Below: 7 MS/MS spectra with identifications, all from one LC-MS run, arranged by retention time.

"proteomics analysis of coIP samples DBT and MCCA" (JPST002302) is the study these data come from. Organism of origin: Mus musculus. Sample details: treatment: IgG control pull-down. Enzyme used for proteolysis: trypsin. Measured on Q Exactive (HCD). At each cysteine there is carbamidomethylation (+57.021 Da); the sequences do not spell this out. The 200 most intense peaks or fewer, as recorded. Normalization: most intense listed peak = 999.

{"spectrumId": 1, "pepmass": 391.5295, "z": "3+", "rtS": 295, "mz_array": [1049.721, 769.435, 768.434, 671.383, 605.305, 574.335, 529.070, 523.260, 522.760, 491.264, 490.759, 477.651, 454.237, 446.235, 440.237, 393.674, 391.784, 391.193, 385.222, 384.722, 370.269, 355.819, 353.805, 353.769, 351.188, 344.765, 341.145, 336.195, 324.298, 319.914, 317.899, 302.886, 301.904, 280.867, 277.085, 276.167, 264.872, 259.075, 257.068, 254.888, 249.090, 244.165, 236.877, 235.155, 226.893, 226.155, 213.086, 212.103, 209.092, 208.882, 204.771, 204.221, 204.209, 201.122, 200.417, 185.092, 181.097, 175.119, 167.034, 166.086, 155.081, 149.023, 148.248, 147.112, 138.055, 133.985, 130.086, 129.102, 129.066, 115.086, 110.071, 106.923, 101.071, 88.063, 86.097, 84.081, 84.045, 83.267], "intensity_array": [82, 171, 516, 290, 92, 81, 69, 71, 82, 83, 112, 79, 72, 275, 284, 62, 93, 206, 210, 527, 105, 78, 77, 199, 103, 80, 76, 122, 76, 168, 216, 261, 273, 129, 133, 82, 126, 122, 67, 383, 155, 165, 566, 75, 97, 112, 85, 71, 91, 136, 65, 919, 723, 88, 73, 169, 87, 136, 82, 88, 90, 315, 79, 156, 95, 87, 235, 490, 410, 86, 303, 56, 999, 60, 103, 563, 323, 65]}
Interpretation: GAM(+15.99)EPPKGNQK
Estimated confidence: 99%
Alternative assignments: none close
What each peak is: imm(E-H2O) 84.05, imm(K-NH3) 84.08, a2 101.07, b2 129.07, y1-H2O 129.10, y1-NH3 130.09, y1 147.11, b3-CH4SO 212.10, y6++ 336.20, b4-CH4SO 341.15, y7++ 384.72, y7++ M+1 385.22, y8-H2O++ 440.24, y4 446.24, y9-CH4SO++ 490.76, y9-CH4SO++ M+1 491.26, y9++ 522.76, y9++ M+1 523.26, y5 574.34, y6 671.38, y7 768.43, y7 M+1 769.44

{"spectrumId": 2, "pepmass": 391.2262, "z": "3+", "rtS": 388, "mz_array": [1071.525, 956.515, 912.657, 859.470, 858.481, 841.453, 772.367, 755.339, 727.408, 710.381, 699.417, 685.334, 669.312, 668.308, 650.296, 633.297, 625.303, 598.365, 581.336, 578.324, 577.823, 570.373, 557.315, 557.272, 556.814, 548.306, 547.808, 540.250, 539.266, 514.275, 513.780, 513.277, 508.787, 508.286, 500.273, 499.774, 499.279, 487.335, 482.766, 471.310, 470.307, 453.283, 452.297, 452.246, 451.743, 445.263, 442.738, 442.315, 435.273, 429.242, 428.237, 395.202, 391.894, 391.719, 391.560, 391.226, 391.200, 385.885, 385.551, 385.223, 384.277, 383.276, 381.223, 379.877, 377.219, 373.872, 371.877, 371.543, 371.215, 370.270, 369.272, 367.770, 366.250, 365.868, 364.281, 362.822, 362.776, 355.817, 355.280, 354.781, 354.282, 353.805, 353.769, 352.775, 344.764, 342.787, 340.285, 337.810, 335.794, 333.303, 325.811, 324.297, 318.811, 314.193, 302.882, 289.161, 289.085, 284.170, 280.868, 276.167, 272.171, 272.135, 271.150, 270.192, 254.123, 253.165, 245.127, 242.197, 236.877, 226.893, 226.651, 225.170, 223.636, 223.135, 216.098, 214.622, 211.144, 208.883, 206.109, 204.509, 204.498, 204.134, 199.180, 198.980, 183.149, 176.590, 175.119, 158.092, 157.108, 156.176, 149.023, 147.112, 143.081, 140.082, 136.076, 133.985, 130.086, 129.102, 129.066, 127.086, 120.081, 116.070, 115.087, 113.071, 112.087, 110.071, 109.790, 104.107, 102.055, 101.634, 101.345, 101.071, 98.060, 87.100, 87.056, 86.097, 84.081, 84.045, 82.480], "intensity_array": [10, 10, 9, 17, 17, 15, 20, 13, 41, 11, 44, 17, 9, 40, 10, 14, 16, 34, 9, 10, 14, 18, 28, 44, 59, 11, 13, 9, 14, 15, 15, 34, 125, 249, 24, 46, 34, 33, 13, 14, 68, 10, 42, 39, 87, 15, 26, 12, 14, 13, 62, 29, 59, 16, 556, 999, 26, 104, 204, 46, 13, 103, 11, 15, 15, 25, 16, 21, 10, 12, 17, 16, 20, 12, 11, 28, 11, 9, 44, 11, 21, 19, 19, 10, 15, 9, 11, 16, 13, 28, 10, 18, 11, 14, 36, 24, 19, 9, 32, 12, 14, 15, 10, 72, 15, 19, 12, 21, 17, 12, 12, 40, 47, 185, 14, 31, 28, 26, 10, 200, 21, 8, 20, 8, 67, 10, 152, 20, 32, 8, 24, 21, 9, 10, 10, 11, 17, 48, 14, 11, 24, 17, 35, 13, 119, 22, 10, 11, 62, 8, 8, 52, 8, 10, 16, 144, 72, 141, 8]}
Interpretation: RLLSQENRR
Estimated confidence: 99%
Alternative assignments: none close
What each peak is: imm(E-H2O) 84.05, imm(L/I) 86.10, imm(N) 87.06, imm(L/I) M+1 87.10, imm(Q) 101.07, imm(E) 102.06, imm(R-NH3) 112.09, b2-NH3++ 127.09, y1-H2O 157.11, y1-NH3 158.09, y1 175.12, y3-NH3++ 214.62, int(SQ) 216.10, y3++ 223.14, y3++ M+1 223.64, b4-H2O++ 226.65, a2 242.20, b2-NH3 253.17, b2 270.19, int(NR) 271.15, y2-NH3 314.19, a3 355.28, b3-NH3 366.25, b3 383.28, b3 M+1 384.28, precursor-H2O+++ 385.22, precursor-NH3+++ 385.55, precursor-NH3+++ M+1 385.89, precursor+++ 391.23, precursor+++ M+1 391.56, precursor+++ M+2 391.89, y6++ 395.20, y3-NH3 428.24, y3-NH3 M+1 429.24, a4 442.32, y7-H2O++ 442.74, y3 445.26, y7++ 451.74, y7++ M+1 452.25, b4-H2O 452.30, b4-NH3 453.28, b4 470.31, b4 M+1 471.31, b8++ 499.28, y8-NH3++ 499.77, y8-NH3++ M+1 500.27, y8++ 508.29, y8++ M+1 508.79, a5 570.37, b5-NH3 581.34, b5 598.37, y5-NH3 685.33, a6 699.42, b6-NH3 710.38, b6 727.41, y6-NH3 772.37, b7 841.45

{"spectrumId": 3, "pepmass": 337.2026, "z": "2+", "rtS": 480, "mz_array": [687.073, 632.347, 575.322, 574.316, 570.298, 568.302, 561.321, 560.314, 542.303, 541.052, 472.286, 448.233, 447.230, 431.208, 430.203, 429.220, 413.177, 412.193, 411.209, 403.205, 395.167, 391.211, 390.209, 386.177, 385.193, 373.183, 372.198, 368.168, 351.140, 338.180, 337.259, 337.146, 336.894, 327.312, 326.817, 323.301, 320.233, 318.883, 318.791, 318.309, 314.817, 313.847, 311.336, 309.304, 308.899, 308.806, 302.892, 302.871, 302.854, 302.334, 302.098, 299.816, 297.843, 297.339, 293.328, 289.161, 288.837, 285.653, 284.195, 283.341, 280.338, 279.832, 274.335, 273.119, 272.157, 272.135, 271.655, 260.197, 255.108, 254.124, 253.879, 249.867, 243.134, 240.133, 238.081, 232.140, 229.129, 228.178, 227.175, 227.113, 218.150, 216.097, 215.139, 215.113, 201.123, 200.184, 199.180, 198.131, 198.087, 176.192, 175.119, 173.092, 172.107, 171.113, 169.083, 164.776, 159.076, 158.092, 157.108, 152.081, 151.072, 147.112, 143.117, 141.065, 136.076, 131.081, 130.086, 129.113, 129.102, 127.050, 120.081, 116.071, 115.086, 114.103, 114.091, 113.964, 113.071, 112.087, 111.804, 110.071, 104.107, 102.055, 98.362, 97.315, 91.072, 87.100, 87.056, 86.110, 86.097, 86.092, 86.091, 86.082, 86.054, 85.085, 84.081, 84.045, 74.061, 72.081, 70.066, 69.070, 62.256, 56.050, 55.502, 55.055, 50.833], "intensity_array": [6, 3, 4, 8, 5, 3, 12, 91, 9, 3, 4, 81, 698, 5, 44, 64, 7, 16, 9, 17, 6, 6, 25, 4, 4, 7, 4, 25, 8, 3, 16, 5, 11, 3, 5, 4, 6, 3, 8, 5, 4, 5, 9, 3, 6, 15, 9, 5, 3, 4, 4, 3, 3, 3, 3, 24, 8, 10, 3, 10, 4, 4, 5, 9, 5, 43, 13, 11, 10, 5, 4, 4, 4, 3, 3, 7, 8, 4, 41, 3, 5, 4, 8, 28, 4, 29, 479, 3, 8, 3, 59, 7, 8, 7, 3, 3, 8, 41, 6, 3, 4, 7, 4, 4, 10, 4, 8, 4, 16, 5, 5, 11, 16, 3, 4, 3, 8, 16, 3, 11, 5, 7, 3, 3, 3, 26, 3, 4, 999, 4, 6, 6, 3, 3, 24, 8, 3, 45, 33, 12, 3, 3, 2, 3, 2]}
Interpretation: LIGTGGR
Estimated confidence: 99%
Alternative assignments: none close
What each peak is: imm(T) 74.06, imm(L/I) 86.10, imm(L/I) M+1 87.10, imm(R-NH3) 112.09, imm(R) 129.11, int(GT-CO) 131.08, int(GT-H2O) 141.07, int(IG-CO) 143.12, y1-H2O 157.11, y1-NH3 158.09, int(GT) 159.08, int(IG) 171.11, y1 175.12, int(GTG-H2O) 198.09, a2 199.18, a2 M+1 200.18, y2-NH3 215.11, int(GTG) 216.10, b2 227.18, b2 M+1 228.18, y2 232.14, y6-H2O++ 271.66, y3-NH3 272.14, y6-H2O++ M+1 272.16, int(GTGG) 273.12, b3 284.20, y3 289.16, y4-H2O 372.20, y4-NH3 373.18, y4 390.21, y4 M+1 391.21, y5-H2O 429.22, y5-NH3 430.20, y5-NH3 M+1 431.21, y5 447.23, y5 M+1 448.23, y6-H2O 542.30, y6 560.31, y6 M+1 561.32

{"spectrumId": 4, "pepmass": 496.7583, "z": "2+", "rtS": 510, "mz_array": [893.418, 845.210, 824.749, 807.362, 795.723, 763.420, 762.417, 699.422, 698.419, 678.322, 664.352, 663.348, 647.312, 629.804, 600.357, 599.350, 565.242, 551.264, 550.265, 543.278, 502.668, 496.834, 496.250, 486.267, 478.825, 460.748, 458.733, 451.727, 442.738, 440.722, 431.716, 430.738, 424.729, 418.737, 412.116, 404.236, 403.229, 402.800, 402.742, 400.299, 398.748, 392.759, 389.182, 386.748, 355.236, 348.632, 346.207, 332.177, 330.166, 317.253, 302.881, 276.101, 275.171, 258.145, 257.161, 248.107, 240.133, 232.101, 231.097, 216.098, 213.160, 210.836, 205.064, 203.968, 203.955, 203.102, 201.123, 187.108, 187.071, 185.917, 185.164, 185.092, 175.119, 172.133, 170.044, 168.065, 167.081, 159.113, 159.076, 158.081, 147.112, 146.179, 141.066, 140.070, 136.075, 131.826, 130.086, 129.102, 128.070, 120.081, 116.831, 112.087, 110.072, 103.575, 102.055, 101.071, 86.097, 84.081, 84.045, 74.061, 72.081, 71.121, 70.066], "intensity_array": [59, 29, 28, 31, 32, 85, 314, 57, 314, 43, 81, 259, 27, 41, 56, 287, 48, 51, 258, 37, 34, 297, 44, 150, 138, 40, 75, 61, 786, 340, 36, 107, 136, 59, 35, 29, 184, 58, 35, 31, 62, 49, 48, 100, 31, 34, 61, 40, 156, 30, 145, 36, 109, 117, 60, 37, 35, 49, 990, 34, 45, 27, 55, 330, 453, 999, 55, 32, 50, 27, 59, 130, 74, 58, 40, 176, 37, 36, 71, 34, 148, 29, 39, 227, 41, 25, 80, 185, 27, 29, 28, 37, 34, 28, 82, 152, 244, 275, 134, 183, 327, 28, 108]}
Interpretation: TEVLM(+15.99)GAQK
Estimated confidence: 99%
Alternative assignments: none close
What each peak is: imm(V) 72.08, a1 74.06, imm(E-H2O) 84.05, imm(K-NH3) 84.08, imm(L/I) 86.10, imm(Q) 101.07, imm(E) 102.06, y1-H2O 129.10, y1-NH3 130.09, y1 147.11, a2 203.10, b2 231.10, b2 M+1 232.10, y2-H2O 257.16, y2-NH3 258.15, y2 275.17, int(M(+15.99)GA) 276.10, b3 330.17, y6++ 332.18, y3 346.21, int(LM(+15.99)GA) 389.18, y4 403.23, y4 M+1 404.24, y5-CH4SO 486.27, y5 550.27, y5 M+1 551.26, y6-CH4SO 599.35, y6-CH4SO M+1 600.36, b6 647.31, y6 663.35, y6 M+1 664.35, y7-CH4SO 698.42, y7-CH4SO M+1 699.42, y7 762.42, y7 M+1 763.42

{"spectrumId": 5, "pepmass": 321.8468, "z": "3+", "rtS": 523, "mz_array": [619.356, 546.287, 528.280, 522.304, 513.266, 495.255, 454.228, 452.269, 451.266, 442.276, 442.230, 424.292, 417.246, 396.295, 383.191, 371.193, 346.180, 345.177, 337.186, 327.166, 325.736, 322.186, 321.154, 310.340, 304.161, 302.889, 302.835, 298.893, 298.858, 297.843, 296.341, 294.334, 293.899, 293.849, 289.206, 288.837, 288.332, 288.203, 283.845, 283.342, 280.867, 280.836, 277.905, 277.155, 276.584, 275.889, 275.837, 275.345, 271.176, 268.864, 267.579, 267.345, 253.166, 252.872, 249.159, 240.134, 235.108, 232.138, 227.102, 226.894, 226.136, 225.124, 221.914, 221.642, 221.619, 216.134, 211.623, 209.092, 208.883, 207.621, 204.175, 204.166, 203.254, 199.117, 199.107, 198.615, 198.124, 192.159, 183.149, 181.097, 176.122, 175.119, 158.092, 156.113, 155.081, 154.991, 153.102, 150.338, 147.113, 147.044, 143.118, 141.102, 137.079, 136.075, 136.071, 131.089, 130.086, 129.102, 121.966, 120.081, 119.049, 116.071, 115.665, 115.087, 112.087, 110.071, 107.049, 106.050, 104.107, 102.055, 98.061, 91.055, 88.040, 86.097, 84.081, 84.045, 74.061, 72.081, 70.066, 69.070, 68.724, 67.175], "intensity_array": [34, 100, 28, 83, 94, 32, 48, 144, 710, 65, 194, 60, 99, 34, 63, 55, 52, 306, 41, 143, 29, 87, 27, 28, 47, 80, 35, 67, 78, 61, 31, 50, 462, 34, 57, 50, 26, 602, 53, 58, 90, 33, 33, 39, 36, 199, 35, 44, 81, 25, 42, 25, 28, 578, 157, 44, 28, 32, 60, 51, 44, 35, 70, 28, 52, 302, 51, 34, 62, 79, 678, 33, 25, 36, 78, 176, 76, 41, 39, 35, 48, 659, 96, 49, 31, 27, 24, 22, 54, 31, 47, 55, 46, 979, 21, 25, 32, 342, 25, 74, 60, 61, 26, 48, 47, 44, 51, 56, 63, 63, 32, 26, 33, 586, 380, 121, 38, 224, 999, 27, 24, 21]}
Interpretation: SKEPAYIR
Estimated confidence: 99%
Alternative assignments: none close
What each peak is: imm(P) 70.07, imm(E-H2O) 84.05, imm(K-NH3) 84.08, imm(L/I) 86.10, imm(E) 102.06, imm(R-NH3) 112.09, imm(Y) 136.08, imm(Y) M+1 137.08, y1-NH3 158.09, y1 175.12, y1 M+1 176.12, b2-H2O 198.12, b2-NH3 199.11, int(EP-H2O) 209.09, b2 216.13, b4++ 221.62, y3++ 226.14, int(EP) 227.10, int(AY) 235.11, int(YI-CO) 249.16, y2-NH3 271.18, int(YI) 277.16, y2 288.20, y2 M+1 289.21, b3-H2O 327.17, b3 345.18, b3 M+1 346.18, b4 442.23, y3 451.27, y3 M+1 452.27, b5-H2O 495.26, b5 513.27, y4 522.30, y5 619.36

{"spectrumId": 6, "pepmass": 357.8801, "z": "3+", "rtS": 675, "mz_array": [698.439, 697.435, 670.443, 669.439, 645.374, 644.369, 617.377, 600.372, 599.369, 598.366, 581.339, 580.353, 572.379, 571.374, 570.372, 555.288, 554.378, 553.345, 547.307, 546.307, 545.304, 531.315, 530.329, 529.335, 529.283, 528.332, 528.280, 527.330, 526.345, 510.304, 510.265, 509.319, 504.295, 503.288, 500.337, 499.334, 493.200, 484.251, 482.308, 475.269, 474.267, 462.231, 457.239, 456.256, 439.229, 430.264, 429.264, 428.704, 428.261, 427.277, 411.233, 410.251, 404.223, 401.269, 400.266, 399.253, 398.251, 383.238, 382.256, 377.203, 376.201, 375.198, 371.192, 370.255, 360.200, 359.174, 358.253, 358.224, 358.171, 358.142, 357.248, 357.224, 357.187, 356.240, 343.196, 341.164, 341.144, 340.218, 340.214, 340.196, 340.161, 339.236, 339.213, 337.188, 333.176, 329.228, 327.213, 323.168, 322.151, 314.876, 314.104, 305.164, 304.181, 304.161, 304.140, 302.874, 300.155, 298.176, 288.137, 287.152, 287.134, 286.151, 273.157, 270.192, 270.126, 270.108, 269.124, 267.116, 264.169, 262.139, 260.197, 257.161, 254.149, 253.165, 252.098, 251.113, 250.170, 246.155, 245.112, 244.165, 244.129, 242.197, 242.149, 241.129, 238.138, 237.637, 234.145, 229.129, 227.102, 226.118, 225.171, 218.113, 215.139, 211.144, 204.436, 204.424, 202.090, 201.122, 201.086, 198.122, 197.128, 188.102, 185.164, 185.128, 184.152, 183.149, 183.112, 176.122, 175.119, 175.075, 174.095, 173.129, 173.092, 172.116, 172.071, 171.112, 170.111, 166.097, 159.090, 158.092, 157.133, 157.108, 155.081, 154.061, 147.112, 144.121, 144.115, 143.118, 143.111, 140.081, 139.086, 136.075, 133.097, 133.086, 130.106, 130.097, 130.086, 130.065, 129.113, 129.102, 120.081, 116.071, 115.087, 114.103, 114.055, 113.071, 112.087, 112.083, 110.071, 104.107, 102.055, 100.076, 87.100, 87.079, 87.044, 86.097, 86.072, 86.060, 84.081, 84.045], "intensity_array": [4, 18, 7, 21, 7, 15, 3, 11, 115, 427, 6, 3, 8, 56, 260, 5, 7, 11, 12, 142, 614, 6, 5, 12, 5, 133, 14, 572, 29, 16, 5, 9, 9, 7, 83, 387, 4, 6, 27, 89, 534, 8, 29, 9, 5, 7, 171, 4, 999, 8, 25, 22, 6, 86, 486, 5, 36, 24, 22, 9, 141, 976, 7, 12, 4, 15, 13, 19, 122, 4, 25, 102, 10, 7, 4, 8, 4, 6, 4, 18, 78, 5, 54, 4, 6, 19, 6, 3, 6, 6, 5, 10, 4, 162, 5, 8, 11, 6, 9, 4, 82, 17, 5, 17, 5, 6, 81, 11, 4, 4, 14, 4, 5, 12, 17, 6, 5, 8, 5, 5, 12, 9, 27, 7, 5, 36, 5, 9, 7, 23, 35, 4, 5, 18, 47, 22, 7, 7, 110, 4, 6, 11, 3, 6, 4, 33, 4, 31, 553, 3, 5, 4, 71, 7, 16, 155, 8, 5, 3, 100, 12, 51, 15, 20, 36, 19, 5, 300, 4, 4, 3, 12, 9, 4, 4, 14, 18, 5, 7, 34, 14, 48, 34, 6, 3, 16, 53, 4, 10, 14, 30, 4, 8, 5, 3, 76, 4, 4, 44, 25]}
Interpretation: RISAVAVAER
Estimated confidence: 99%
Alternative assignments: none close
What each peak is: imm(E-H2O) 84.05, imm(L/I) 86.10, imm(L/I) M+1 87.10, imm(E) 102.06, imm(R-NH3) 112.09, a1 129.11, int(AV-CO) 143.12, int(AV-CO) M+1 144.12, y1-H2O 157.11, y1-NH3 158.09, b3-H2O++ 170.11, int(AV) 171.11, int(AV) M+1 172.12, int(AE-CO) 173.09, int(IS-CO) 173.13, int(AE-CO) M+1 174.10, y1 175.12, y1 M+1 176.12, int(IS-H2O) 183.11, y3++ 188.10, int(AE) 201.09, int(IS) 201.12, int(AE) M+1 202.09, y4++ 237.64, y4++ M+1 238.14, int(AVA) 242.15, a2 242.20, b2-NH3 253.17, b5++ 264.17, b2 270.19, y5++ 273.16, y2-H2O 286.15, y2-NH3 287.13, y2-H2O M+1 287.15, y2-NH3 M+1 288.14, int(VAE) 300.16, y2 304.16, y2 M+1 305.16, a3 329.23, b3-H2O 339.21, b3-NH3 340.20, y3-H2O 357.19, int(AVAE) 371.19, y3 375.20, y3 M+1 376.20, y3 M+2 377.20, a4 400.27, a4 M+1 401.27, b4-H2O 410.25, b4-NH3 411.23, b4 428.26, b4 M+1 429.26, b4 M+2 430.26, y4-H2O 456.26, y4-NH3 457.24, y4 474.27, y4 M+1 475.27, a5 499.33, a5 M+1 500.34, b5-H2O 509.32, b5-NH3 510.30, b5 527.33, y5-NH3 528.28, b5 M+1 528.33, y5-NH3 M+1 529.28, b5 M+2 529.34, y5 545.30, y5 M+1 546.31, y5 M+2 547.31, a6 570.37, a6 M+1 571.37, a6 M+2 572.38, b6-H2O 580.35, b6-NH3 581.34, b6 598.37, b6 M+1 599.37, b6 M+2 600.37, y6 644.37, y6 M+1 645.37, a7 669.44, a7 M+1 670.44, b7 697.44, b7 M+1 698.44

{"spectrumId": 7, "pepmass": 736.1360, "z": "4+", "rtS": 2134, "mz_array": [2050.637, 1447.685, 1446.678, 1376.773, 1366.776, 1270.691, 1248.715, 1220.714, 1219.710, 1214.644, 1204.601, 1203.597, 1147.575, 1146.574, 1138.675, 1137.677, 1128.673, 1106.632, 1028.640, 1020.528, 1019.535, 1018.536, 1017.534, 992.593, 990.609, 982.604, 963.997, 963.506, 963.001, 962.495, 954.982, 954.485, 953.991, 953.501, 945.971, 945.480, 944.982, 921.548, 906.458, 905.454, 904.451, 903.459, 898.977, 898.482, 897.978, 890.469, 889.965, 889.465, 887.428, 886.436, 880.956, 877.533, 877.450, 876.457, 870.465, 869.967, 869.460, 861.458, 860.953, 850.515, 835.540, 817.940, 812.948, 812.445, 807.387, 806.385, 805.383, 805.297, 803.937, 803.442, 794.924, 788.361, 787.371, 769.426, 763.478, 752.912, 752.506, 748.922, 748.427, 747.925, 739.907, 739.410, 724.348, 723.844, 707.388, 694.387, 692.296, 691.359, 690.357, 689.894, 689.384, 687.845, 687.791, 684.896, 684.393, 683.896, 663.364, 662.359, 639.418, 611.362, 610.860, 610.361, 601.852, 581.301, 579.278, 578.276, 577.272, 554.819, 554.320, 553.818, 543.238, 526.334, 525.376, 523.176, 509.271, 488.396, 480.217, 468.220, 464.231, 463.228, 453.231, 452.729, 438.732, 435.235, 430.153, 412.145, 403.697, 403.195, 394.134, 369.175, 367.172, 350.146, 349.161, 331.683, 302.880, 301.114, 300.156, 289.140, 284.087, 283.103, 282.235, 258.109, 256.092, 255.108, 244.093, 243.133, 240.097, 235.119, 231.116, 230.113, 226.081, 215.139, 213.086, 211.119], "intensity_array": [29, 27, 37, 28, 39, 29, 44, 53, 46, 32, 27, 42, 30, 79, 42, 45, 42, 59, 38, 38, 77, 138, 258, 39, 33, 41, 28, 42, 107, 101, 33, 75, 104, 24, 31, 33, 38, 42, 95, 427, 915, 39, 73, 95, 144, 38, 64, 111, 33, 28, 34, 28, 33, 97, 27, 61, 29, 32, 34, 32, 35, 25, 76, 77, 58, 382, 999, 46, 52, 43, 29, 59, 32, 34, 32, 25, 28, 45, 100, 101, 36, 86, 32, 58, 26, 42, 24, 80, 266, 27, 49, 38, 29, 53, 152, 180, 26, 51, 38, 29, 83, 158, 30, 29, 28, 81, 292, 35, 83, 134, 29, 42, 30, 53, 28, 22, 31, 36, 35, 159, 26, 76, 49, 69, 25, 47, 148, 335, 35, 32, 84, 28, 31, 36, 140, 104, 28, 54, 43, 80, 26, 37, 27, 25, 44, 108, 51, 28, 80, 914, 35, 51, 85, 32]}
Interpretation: LGEYNIDVLEGGEQFIDASKIIRHPK
Estimated confidence: 90%
Alternative assignments: none close
What each peak is: int(EGG) 244.09, b3 300.16, b4 463.23, b4 M+1 464.23, b5 577.27, b5 M+1 578.28, b5 M+2 579.28, a6 662.36, a6 M+1 663.36, b6 690.36, b6 M+1 691.36, b7-H2O 787.37, b7-NH3 788.36, b7 805.38, b7 M+1 806.39, b7 M+2 807.39, a8 876.46, b8-H2O 886.44, b8-NH3 887.43, b8 904.45, b8 M+1 905.45, b8 M+2 906.46, b9 1017.53, b9 M+1 1018.54, b9 M+2 1019.54, b10 1146.57, b10 M+1 1147.58, b11 1203.60, b11 M+1 1204.60